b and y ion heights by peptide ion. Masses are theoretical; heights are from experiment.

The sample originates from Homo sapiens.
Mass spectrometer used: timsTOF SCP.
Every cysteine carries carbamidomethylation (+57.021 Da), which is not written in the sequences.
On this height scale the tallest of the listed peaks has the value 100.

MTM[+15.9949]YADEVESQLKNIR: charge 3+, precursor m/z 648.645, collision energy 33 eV
233.095, 45% b2 | 380.131, 85% b3 | 386.245, 86% y6²⁺ | 402.246, 48% y3 | 429.761, 65% y7²⁺
494.283, 67% y8²⁺ | 530.341, 59% y4 | 543.194, 66% b4 | 543.817, 62% y9²⁺ | 608.338, 78% y10²⁺
614.231, 26% b5 | 643.425, 44% y5 | 665.852, 57% y11²⁺ | 701.370, 29% y12²⁺ | 729.258, 49% b6
771.484, 50% y6 | 782.902, 86% y13²⁺ | 856.420, 100% y14²⁺ | 858.516, 76% y7 | 885.408, 27% b15²⁺
957.369, 49% b8 | 987.558, 77% y8 | 1086.627, 47% y9

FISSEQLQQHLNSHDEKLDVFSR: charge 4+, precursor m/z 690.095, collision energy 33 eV
261.160, 62% b2 | 262.151, 46% y2 | 312.161, 68% y5²⁺ | 348.192, 100% b3 | 409.219, 33% y3
432.751, 47% y7²⁺ | 497.272, 48% y8²⁺ | 508.288, 53% y4 | 554.785, 33% y9²⁺ | 599.796, 34% b10²⁺
623.315, 50% y5 | 666.831, 29% y11²⁺ | 692.325, 31% b6 | 723.852, 65% y12²⁺ | 736.399, 43% y6
780.394, 69% y13²⁺ | 805.409, 48% b7 | 825.405, 27% b14²⁺ | 848.924, 43% y14²⁺ | 864.494, 42% y7
912.953, 25% y15²⁺ | 933.468, 30% b8 | 976.982, 23% y16²⁺ | 993.536, 40% y8 | 1033.524, 30% y17²⁺
1061.526, 28% b9 | 1097.554, 29% y18²⁺ | 1108.563, 23% y9 | 1305.649, 18% y22²⁺

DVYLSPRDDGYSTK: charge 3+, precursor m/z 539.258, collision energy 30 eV
215.103, 62% b2 | 248.160, 50% y2 | 335.193, 97% y3 | 378.166, 45% b3 | 416.222, 40% b7²⁺
498.256, 36% y4 | 519.746, 44% y9²⁺ | 531.249, 100% b9²⁺ | 555.277, 82% y5 | 563.262, 75% y10²⁺
619.804, 66% y11²⁺ | 641.291, 36% b11²⁺ | 670.304, 15% y6 | 675.335, 41% b6 | 701.336, 70% y12²⁺
750.870, 48% y13²⁺ | 785.331, 9% y7 | 831.436, 22% b7 | 1038.485, 34% y9 | 1125.517, 15% y10

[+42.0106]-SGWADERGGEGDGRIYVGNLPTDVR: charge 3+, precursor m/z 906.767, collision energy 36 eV
274.187, 64% y2 | 373.151, 20% b3 | 389.214, 26% y3 | 444.188, 53% b4 | 587.315, 31% y5
700.399, 46% y6 | 730.404, 46% y13²⁺ | 814.442, 30% y7 | 844.358, 32% b7 | 871.463, 36% y8
909.461, 100% y17²⁺ | 937.971, 50% y18²⁺ | 1223.057, 75% b23²⁺ | 1259.492, 20% b12

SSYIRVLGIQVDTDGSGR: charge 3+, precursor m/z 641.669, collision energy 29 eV
319.172, 43% y3 | 354.151, 70% y7²⁺ | 376.194, 82% y4 | 403.686, 67% y8²⁺ | 467.715, 58% y9²⁺
491.221, 50% y5 | 495.293, 37% b9²⁺ | 559.322, 58% b10²⁺ | 592.269, 47% y6 | 607.320, 47% b5
706.388, 31% b6 | 707.295, 100% y7 | 736.894, 31% y14²⁺ | 793.436, 71% y15²⁺ | 806.364, 95% y8
819.472, 99% b7 | 874.968, 46% y16²⁺ | 876.494, 23% b8 | 934.422, 19% y9 | 989.578, 15% b9
1117.636, 15% b10

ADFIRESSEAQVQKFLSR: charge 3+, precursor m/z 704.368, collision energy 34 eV
262.151, 23% y2 | 302.166, 41% b5²⁺ | 325.703, 18% y5²⁺ | 334.140, 36% b3 | 375.235, 18% y3
410.203, 27% b7²⁺ | 439.266, 100% y7²⁺ | 447.224, 22% b4 | 503.296, 22% y8²⁺ | 518.241, 32% b9²⁺
522.303, 80% y4 | 538.814, 37% y9²⁺ | 553.759, 35% b10²⁺ | 603.325, 36% b5 | 603.336, 22% y10²⁺
617.789, 30% b11²⁺ | 650.398, 68% y5 | 667.323, 31% b12²⁺ | 778.457, 97% y6 | 795.400, 49% b14²⁺
819.400, 26% b7 | 832.939, 49% y14²⁺ | 868.934, 22% b15²⁺ | 877.525, 16% y7 | 889.481, 24% y15²⁺
906.432, 25% b8 | 925.476, 22% b16²⁺ | 1005.584, 6% y8 | 1035.474, 39% b9 | 1076.621, 28% y9
1106.511, 10% b10 | 1333.638, 29% b12

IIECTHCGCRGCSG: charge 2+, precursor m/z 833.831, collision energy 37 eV
753.277, 88% y7 | 913.307, 59% y8 | 914.386, 100% b7 | 1050.366, 18% y9 | 1151.414, 84% y10

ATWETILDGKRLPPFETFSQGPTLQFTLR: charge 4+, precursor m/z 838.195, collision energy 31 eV
488.285, 81% y8²⁺ | 516.795, 89% y9²⁺ | 536.319, 71% y4 | 589.262, 25% b5 | 624.341, 100% y11²⁺
664.378, 22% y5 | 777.462, 65% y6 | 927.991, 75% b16²⁺ | 975.562, 53% y8

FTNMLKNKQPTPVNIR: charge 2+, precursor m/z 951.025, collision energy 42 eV
288.203, 89% y2 | 363.166, 85% b3 | 402.246, 36% y3 | 501.314, 87% y4 | 598.367, 82% y5
607.291, 87% b5 | 699.415, 95% y6 | 735.386, 100% b6 | 796.468, 69% y7 | 849.429, 41% b7
924.526, 57% y8 | 1052.621, 33% y9 | 1538.884, 15% y13